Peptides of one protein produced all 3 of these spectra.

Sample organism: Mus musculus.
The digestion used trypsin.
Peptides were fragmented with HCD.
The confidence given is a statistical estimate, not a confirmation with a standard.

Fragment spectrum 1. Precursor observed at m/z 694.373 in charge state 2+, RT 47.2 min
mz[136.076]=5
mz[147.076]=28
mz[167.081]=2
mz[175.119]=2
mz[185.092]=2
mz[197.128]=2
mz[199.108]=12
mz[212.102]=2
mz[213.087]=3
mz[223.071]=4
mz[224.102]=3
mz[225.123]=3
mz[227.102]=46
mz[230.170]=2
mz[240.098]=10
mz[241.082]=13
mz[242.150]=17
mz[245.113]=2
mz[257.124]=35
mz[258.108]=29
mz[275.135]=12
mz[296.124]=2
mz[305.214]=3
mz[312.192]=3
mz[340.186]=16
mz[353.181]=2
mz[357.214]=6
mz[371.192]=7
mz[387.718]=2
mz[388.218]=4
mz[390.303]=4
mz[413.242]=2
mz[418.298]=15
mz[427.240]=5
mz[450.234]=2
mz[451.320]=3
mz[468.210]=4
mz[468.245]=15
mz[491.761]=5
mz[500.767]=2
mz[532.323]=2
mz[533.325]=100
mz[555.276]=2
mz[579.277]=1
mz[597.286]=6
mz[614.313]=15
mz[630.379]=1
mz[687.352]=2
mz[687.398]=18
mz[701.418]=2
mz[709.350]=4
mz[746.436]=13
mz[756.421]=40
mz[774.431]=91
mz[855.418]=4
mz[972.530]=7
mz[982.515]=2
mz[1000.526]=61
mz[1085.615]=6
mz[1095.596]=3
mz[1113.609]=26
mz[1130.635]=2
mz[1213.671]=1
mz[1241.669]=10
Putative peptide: [TMTpro]-LDPGSPELQQ
Reliability: 99%
Peak annotations: {"147.076": "y1", "275.135": "y2", "388.218": "y3", "614.313": "y5", "855.418": "y8", "418.298": "b1", "533.325": "b2", "630.379": "b3", "687.398": "b4", "774.431": "b5", "1000.526": "b7", "1113.609": "b8", "1241.669": "b9", "257.124": "y2-H2O", "258.108": "y2-NH3", "371.192": "y3-NH3", "597.286": "y5-NH3", "756.421": "b5-H2O", "982.515": "b7-H2O", "1095.596": "b8-H2O", "390.303": "a1", "746.436": "a5", "972.530": "a7", "1085.615": "a8", "1213.671": "a9", "167.081": "int(SP-H2O)", "185.092": "int(SP)", "199.108": "int(PE-CO)", "213.087": "int(DP)", "227.102": "int(PE)", "242.150": "int(LQ)", "340.186": "int(PEL)", "468.210": "int(PGSPE)", "468.245": "int(PELQ)", "305.214": "tag ion"}

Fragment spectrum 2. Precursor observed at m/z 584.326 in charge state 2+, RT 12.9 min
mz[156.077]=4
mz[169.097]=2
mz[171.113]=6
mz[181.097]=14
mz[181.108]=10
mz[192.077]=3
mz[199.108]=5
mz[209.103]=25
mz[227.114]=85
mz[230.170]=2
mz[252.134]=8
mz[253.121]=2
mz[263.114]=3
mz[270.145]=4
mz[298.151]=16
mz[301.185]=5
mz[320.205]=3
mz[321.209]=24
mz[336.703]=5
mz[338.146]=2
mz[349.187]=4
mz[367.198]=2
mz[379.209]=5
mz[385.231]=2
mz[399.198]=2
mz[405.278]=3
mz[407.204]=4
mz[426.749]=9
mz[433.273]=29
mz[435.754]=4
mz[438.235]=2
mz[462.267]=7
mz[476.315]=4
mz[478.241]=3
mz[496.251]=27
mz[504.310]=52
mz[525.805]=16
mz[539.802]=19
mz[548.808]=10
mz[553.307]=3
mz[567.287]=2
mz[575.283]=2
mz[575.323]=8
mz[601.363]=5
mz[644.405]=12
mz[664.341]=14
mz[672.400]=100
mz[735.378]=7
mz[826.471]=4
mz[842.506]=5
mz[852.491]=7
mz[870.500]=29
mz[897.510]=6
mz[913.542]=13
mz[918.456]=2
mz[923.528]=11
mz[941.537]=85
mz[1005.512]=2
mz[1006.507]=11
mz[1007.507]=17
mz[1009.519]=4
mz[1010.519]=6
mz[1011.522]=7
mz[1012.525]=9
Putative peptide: [TMTpro]-QAPAPTAHA
Reliability: 99%
Peak annotations: {"227.114": "y2", "298.151": "y3", "399.198": "y4", "496.251": "y5", "567.287": "y6", "664.341": "y7", "735.378": "y8", "433.273": "b1", "504.310": "b2", "601.363": "b3", "672.400": "b4", "870.500": "b6", "941.537": "b7", "539.802": "b8^2", "209.103": "y2-H2O", "478.241": "y5-H2O", "852.491": "b6-H2O", "923.528": "b7-H2O", "405.278": "a1", "476.315": "a2", "644.405": "a4", "842.506": "a6", "913.542": "a7", "575.323": "precursor-H2O^2", "169.097": "int(AP)", "171.113": "int(PT-CO)", "181.097": "int(PT-H2O)", "199.108": "int(PT)", "252.134": "int(APT-H2O)", "270.145": "int(APT)", "367.198": "int(PAPT)", "407.204": "int(PTAH)", "438.235": "int(PAPTA)"}

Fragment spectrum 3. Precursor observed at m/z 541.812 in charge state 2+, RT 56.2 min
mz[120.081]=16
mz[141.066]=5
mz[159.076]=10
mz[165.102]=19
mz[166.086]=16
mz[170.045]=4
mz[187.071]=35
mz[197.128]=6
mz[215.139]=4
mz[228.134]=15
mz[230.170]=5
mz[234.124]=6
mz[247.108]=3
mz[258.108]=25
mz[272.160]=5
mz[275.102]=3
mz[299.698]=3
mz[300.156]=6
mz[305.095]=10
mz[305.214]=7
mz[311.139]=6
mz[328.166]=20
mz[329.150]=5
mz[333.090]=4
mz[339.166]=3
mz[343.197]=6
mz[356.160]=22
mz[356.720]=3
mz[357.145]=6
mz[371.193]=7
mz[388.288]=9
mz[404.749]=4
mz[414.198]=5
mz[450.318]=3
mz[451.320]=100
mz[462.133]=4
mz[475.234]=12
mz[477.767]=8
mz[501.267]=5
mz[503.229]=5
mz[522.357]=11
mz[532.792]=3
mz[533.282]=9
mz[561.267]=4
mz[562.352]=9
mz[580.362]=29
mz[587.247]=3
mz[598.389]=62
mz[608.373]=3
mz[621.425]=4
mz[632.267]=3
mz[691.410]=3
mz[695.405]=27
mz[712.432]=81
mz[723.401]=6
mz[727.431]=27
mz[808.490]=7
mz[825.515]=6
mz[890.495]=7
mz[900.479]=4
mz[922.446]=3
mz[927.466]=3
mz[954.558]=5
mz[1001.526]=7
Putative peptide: QEGVFAK[TMTpro]
Reliability: 95%
Peak annotations: {"451.320": "y1", "522.357": "y2", "825.515": "y5", "954.558": "y6", "258.108": "b2", "414.198": "b4", "561.267": "b5", "808.490": "y5-NH3", "404.749": "y5-NH3^2", "120.081": "Imm-F", "305.214": "tag ion"}

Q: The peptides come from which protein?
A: Fatty acid synthase (Fasn, P19096).